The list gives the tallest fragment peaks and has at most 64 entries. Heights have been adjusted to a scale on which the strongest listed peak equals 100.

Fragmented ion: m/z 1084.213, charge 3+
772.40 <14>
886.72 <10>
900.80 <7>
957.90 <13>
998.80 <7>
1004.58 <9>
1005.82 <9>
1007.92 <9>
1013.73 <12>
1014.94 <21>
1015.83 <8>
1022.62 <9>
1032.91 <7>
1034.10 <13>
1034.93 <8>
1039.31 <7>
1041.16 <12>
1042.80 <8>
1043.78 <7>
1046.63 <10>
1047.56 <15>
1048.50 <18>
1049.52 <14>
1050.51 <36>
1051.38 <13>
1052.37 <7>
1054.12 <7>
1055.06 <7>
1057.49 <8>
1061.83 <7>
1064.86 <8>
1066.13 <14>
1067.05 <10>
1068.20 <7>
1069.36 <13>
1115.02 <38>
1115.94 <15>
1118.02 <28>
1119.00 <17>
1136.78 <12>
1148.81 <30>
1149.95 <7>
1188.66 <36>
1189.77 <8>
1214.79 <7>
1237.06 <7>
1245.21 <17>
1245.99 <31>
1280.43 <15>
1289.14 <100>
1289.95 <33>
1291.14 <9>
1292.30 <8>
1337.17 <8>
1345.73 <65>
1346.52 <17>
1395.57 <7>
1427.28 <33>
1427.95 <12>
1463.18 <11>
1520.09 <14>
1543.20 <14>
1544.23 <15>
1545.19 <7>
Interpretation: IVNAYLSNFEANN[Deamidated]SAAESEVKPQSLLSEPK, probability 0.45; IVNAYLSNFEAN[Deamidated]NSAAESEVKPQSLLSEPK, probability 0.25; IVNAYLSNFEANNSAAESEVKPQ[Deamidated]SLLSEPK, probability 0.15; another sequence or form, probability 0.15
The peaks do not settle the modification site.
Assigned peaks for the leading candidate: 900.80 y17++, 957.90 y18++, 1004.58 b9-H2O or b19-H2O++, 1013.73 b19++ or y28+++, 1014.94 y19++, 1022.62 b9, 1046.63 y29+++, 1050.51 y20++, 1054.12 b20-H2O++, 1115.02 y21++, 1188.66 y22++, 1245.99 y23++, 1289.14 y24++, 1345.73 y25++, 1427.28 y26++, 1463.18 y27++, 1520.09 y28++

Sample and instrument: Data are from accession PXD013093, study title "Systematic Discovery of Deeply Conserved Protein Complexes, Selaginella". organism=Selaginella moellendorffii. Sample conditions: run type: fraction series; material: green tissue; extract: native protein extract, size exclusion chromatography; fraction: SEC fraction 26. For digestion, trypsin was used. Acquired on Orbitrap Fusion Lumos. MS2 resolution: low (0.5 m/z tolerance).